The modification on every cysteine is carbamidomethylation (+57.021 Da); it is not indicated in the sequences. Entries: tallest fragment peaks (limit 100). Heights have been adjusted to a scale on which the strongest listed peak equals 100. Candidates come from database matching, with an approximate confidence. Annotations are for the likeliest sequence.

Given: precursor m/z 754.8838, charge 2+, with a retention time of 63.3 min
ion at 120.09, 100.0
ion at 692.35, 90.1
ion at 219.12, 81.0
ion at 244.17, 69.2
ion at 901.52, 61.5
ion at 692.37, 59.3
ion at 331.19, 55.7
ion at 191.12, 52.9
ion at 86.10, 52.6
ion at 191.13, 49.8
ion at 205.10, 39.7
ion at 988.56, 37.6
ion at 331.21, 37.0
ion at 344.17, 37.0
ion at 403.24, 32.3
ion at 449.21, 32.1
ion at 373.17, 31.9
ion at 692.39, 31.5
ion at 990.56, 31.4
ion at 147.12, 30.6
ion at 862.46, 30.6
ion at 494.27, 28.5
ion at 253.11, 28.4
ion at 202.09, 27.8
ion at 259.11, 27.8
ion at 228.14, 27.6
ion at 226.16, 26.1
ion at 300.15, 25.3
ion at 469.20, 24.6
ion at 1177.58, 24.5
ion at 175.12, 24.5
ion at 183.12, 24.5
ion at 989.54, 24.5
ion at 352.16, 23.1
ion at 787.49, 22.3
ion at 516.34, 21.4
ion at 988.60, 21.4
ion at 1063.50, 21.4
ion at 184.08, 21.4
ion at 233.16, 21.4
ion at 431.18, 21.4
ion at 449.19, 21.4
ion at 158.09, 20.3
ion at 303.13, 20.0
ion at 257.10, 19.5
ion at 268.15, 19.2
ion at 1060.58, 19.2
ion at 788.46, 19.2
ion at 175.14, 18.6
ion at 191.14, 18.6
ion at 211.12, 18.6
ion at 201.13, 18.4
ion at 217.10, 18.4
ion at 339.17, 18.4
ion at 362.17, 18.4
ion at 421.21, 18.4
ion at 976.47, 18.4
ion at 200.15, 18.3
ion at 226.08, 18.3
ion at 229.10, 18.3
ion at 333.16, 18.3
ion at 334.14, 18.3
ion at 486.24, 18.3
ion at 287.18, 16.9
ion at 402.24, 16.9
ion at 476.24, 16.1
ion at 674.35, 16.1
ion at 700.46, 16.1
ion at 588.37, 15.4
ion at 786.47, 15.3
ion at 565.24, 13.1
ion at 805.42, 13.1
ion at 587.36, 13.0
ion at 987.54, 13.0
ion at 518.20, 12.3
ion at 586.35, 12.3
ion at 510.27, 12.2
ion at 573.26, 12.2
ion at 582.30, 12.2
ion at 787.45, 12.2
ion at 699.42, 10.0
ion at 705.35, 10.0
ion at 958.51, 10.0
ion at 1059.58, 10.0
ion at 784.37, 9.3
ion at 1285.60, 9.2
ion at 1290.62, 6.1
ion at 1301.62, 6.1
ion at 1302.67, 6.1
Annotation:
* 244.17 = y2
* 331.19 = y3
* 494.27 = y4
* 692.37 = y6
* 805.42 = y7
* 862.46 = y8
* 976.47 = y9
* 1063.50 = y10
* 1177.58 = y11
* 1290.62 = y12
* 219.12 = b2
* 476.24 = y4-H2O
* 674.35 = y6-H2O
* 787.45 = y7-H2O
* 958.51 = y9-H2O
* 191.12 = a2
* 362.17 = int. PTY
Candidate sequences: {"AFLNSNGLPTYSPK": "very high, 99%"}
Theoretical neutral mass: 1507.7671 Da
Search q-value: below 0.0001
Measured neutral mass: 1507.753 Da
Order not shown by the fragments: A1-F2, P9-T10, P13-K14
Another precursor seems to contribute: FGENASNSLALNLR (2+, m/z 753.38): y1 175.12, b3 334.14, y3 402.24, y7 786.47, y9 987.54

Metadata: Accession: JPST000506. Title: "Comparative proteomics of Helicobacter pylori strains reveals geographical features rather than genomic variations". Conditions of this sample: organism: Helicobacter pylori. The sample was digested using trypsin.